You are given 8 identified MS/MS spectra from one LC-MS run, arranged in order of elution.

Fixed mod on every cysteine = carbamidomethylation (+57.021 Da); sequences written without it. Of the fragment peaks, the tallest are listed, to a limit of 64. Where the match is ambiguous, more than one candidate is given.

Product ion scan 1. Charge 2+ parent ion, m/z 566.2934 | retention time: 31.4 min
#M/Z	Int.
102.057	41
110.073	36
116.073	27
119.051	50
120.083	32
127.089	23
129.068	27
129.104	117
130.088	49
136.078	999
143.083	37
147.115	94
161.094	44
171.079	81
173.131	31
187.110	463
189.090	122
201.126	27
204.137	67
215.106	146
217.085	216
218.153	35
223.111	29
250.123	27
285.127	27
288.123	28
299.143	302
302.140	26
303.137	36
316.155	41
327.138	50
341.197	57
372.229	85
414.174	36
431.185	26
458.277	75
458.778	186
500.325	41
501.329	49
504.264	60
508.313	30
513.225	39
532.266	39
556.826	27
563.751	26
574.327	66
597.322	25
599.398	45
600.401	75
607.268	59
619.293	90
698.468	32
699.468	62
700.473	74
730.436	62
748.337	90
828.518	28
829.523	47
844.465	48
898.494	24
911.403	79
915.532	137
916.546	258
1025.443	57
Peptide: TDANGVNELAK
Match probability: 0.90
Peak assignments:
Imm-E 102.057
y1-H2O 129.104
y1-NH3 130.088
y1 147.115
a2 189.090
y2-NH3 201.126
b2 217.085
y2 218.153
b3 288.123
y5 574.327
y8 844.465
Looks chimeric with: DVSEVVKGPAK, charge 2, m/z 564.82; its peaks: b2 215.106, b3 302.140, y4 372.229, b4 431.185, y5 500.325, y6 599.398, y7 698.468

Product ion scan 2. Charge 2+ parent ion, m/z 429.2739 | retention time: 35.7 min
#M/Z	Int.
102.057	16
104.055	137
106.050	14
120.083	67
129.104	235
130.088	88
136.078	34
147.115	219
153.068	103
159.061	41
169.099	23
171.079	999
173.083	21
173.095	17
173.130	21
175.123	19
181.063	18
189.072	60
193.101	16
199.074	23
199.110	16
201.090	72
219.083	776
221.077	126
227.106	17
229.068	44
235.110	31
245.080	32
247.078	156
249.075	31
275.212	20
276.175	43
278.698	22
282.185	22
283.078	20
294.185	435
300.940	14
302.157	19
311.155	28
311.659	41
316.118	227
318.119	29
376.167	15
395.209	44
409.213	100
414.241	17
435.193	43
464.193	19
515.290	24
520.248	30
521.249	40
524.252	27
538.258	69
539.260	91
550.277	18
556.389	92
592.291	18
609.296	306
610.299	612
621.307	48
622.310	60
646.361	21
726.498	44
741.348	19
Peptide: MGLPAIKK
Match probability: 0.90
Peak assignments:
Imm-M 104.055
y1-H2O 129.104
y1-NH3 130.088
y1 147.115
b2 189.072
y2 275.212
y5++ 278.698
b3 302.157
y5 556.389
y7 726.498

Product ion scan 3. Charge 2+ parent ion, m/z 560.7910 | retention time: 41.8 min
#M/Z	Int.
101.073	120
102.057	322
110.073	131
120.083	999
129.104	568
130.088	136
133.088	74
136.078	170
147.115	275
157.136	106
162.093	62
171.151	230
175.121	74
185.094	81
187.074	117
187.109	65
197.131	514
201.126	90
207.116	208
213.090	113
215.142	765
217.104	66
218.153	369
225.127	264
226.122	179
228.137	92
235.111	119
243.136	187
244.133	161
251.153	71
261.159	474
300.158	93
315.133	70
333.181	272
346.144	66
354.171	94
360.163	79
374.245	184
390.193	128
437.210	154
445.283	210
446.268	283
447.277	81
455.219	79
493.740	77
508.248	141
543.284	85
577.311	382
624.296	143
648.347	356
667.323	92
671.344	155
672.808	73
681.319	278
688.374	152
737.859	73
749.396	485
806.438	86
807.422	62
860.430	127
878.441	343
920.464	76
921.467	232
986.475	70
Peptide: ELETAMLDAK
Match probability: 0.99
Peak assignments:
a1 102.057
y1-H2O 129.104
y1-NH3 130.088
y1 147.115
y2-NH3 201.126
a2 215.142
y2 218.153
b2-H2O 225.127
b2 243.136
internal LDA 300.158
y3 333.181
b3-H2O 354.171
internal MLD 360.163
y4 446.268
b4-H2O 455.219
y5 577.311
y6 648.347
y7 749.396
y8-H2O 860.430
y8 878.441

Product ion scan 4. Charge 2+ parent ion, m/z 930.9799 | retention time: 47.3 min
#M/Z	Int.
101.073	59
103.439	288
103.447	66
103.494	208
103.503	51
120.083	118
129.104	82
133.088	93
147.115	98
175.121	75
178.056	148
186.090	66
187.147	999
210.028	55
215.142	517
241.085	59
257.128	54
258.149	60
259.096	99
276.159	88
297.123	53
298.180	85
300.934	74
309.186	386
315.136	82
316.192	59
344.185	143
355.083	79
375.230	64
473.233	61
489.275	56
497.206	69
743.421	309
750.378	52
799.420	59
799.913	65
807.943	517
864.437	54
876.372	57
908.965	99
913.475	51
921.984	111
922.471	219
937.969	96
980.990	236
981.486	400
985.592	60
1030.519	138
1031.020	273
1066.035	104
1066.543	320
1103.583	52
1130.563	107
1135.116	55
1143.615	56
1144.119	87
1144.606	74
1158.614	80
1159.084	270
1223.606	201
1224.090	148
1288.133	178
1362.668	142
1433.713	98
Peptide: MDETRNEALTILNNAR
Match probability: 0.90
Peak assignments:
y1 175.121
y13++ 743.421
y14-NH3++ 799.420
y14++ 807.943
y9 985.592

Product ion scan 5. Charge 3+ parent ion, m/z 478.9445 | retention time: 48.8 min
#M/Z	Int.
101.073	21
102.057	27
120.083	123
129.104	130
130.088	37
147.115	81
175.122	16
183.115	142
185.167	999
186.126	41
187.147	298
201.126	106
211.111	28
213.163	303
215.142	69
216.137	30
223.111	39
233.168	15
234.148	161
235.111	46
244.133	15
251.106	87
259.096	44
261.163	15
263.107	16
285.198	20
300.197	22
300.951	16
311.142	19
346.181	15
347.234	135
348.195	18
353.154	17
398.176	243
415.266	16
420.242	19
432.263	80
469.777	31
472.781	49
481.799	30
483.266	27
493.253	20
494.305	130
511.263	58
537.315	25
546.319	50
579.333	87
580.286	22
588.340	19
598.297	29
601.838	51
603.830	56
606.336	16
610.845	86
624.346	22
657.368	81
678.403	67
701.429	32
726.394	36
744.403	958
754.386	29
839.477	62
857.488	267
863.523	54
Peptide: TLEEVGKVFGVTR
Match probability: 0.99
Peak assignments:
Imm-E 102.057
Imm-F 120.083
y1 175.122
a2 187.147
b2 215.142
y4 432.263
y9++ 481.799
y10-H2O++ 537.315
y10++ 546.319
y5 579.333
y11-H2O++ 601.838
y11++ 610.845
y6 678.403
y8 863.523
Looks chimeric with: VLSYFLSK, charge 2, m/z 478.78; its peaks: y1 147.115, b2 213.163, y2 234.148, b3 300.197, y3 347.234, y4 494.305, y5 657.368, y6 744.403, y7 857.488

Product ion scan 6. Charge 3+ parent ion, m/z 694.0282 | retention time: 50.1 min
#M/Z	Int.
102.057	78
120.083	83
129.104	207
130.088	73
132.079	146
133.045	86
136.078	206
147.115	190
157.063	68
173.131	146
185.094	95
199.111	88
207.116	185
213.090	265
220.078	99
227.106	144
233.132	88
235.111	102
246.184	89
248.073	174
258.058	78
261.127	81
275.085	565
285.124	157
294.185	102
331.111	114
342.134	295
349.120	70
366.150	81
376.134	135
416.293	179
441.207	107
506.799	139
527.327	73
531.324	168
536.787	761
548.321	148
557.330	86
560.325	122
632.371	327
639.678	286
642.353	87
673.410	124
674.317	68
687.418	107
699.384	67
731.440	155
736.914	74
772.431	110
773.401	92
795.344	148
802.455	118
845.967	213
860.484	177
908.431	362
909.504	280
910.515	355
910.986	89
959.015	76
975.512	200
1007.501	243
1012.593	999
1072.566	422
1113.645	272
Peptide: YPEFATEEGQLKGIEQLK
Match probability: 0.90
Peak assignments:
Imm-E 102.057
Imm-F 120.083
y1-H2O 129.104
y1-NH3 130.088
Imm-Y 136.078
y1 147.115
a2 233.132
b2 261.127
y17+++ 639.678
y6 687.418
y13++ 736.914
y14++ 772.431
b14-H2O++ 773.401
y15++ 845.967
y17++ 959.015

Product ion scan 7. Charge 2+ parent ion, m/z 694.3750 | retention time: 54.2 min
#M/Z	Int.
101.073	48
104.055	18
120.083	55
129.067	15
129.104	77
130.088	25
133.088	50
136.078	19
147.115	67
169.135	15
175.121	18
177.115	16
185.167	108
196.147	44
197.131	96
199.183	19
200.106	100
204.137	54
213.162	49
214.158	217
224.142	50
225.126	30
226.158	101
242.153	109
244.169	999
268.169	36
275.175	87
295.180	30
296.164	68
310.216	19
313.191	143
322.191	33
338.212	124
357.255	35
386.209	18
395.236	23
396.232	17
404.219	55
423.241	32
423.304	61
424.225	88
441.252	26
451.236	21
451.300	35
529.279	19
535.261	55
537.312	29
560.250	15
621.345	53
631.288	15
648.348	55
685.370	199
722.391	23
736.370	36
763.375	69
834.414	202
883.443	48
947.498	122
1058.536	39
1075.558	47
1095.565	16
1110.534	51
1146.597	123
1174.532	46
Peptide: QLAQIADLMEAGK
Match probability: 0.99
Peak assignments:
a1 101.073
Imm-M 104.055
internal AG 129.067
y1-H2O 129.104
y1-NH3 130.088
y1 147.115
internal AQ 200.106
y2 204.137
a2 214.158
b2-H2O 224.142
b2-NH3 225.126
b2 242.153
y3 275.175
b3-H2O 295.180
b3-NH3 296.164
b3 313.191
y4-H2O 386.209
y4 404.219
b4-H2O 423.241
b4-NH3 424.225
b4 441.252
y10-H2O++ 529.279
y5 535.261
b5-NH3 537.312
y12-H2O++ 621.345
y6 648.348
precursor-H2O++ 685.370
b7-H2O 722.391
y7 763.375
y8 834.414
y9 947.498
y10-NH3 1058.536
y10 1075.558
b10-H2O 1095.565
y11 1146.597
Looks chimeric with: VLGSM(+15.99)FDGIEFR, charge 2, m/z 693.85; its peaks: y1 175.121, b2 213.162, y2 322.191, y3 451.236, y6 736.370, y7 883.443, y10 1174.532

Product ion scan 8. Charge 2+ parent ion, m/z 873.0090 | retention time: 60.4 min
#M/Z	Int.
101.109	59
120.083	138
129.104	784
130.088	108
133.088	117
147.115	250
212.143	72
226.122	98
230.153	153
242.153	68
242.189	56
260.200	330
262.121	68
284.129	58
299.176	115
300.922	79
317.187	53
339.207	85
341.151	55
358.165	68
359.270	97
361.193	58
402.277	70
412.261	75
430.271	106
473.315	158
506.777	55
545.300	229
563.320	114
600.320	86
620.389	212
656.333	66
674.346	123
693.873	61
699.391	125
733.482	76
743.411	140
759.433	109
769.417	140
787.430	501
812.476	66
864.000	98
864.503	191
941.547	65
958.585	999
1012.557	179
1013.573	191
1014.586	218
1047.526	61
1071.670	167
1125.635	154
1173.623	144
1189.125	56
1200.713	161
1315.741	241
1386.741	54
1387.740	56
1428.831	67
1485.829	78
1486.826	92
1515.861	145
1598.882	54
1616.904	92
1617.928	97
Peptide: KTSIDELPQIFNVLK
Match probability: 0.99
Peak assignments:
a1 101.109
Imm-F 120.083
y1-H2O 129.104
y1-NH3 130.088
y1 147.115
b2-H2O 212.143
internal PQ 226.122
b2 230.153
internal QI 242.153
y2-H2O 242.189
y2 260.200
internal FN 262.121
b3-H2O 299.176
b3 317.187
internal LPQ 339.207
internal IDE 358.165
y3 359.270
internal FNV 361.193
a4 402.277
b4-H2O 412.261
b4 430.271
y4 473.315
b9++ 506.777
b5 545.300
b10++ 563.320
internal PQIFN 600.320
y5 620.389
b6-H2O 656.333
b6 674.346
b12++ 693.873
internal PQIFNV 699.391
b13++ 743.411
a7 759.433
b7-H2O 769.417
b7 787.430
precursor-H2O++ 864.000
precursor-NH3++ 864.503
y8 958.585
y9 1071.670
b10 1125.635
y10 1200.713
y11 1315.741
b12 1386.741
b12 isotope 1387.740
y12 1428.831
b13 1485.829
b13 isotope 1486.826
y13 1515.861
y14 1616.904

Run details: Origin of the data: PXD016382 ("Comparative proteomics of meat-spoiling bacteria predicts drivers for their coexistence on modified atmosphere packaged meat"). Sample conditions: material: bacterial cells; medium: meat simulation medium; time: exponential growth phase. The peptides come from proteins digested with trypsin. Spectra were recorded on Q Exactive HF-X using HCD fragmentation.